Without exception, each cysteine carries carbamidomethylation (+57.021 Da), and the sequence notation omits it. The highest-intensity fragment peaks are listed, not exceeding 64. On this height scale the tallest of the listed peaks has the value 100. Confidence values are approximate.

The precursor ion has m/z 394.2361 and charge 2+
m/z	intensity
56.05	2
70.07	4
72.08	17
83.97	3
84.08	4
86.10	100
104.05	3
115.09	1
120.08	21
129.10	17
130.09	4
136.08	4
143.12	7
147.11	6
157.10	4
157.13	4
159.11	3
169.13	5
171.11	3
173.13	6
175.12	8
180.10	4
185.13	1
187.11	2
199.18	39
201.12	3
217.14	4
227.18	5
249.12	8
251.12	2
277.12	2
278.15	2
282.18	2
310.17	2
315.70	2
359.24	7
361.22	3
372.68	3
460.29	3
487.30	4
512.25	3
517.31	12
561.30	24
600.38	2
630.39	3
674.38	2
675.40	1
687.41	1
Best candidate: LISDAIR (confidence 70%) or LSLDAIR (confidence 15%)
Measured neutral mass: 786.458 Da
Annotated peaks, taking the likeliest candidate:
y1 175.12
y3 359.24
y5 561.30
y6 674.38
b2 227.18
a2 199.18
int. AI-CO 157.13
int. IS-CO 173.13
int. AI 185.13
int. IS 201.12
imm. L/I 86.10
Looks chimeric with: GVIGVVSR/2 at m/z 393.75, with b2 157.10, y3 361.22, y4 460.29, y5 517.31, y6 630.39

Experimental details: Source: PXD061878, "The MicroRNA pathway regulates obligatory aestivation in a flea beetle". Sample from Psylliodes chrysocephalus. Sample conditions: material: whole body, adult females (pool of 4). Peptides were generated by digestion with trypsin. Fragmentation: HCD; instrument: Q Exactive.